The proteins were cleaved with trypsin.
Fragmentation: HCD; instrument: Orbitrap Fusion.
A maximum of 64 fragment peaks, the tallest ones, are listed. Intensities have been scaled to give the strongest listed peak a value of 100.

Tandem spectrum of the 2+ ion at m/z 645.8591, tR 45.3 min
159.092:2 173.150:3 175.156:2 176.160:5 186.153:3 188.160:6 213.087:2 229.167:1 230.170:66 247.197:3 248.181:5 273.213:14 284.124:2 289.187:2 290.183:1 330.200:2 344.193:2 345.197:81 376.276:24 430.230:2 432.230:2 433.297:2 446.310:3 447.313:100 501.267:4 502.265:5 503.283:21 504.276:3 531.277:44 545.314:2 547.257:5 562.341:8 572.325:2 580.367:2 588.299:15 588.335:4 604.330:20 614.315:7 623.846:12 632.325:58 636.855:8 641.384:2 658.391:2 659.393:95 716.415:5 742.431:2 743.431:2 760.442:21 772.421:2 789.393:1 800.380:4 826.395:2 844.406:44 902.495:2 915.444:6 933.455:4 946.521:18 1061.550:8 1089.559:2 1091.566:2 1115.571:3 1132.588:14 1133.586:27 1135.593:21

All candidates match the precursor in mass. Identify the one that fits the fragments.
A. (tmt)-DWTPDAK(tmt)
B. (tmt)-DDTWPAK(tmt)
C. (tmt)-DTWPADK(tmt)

Chosen: A ((tmt)-DWTPDAK(tmt)). For the b and y ions, the match counts are 12 for A, 6 for B and 8 for C.

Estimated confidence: secure
Labelled peaks: imm W at 159.092 | internal PD at 213.087 | tag ion at 230.170 | internal PDA at 284.124 | y4^2+ at 330.200 | b1 at 345.197 | y1 at 376.276 | y2 at 447.313 | a2 at 503.283 | b2 at 531.277 | y3-NH3 at 545.314 | y3 at 562.341 | a3 at 604.330 | b3-H2O at 614.315 | b3 at 632.325 | prec-H2O^2+ at 636.855 | y4-H2O at 641.384 | y4 at 659.393 | y5-H2O at 742.431 | y5 at 760.442 | b5-H2O at 826.395 | b5 at 844.406 | b6 at 915.444 | y6 at 946.521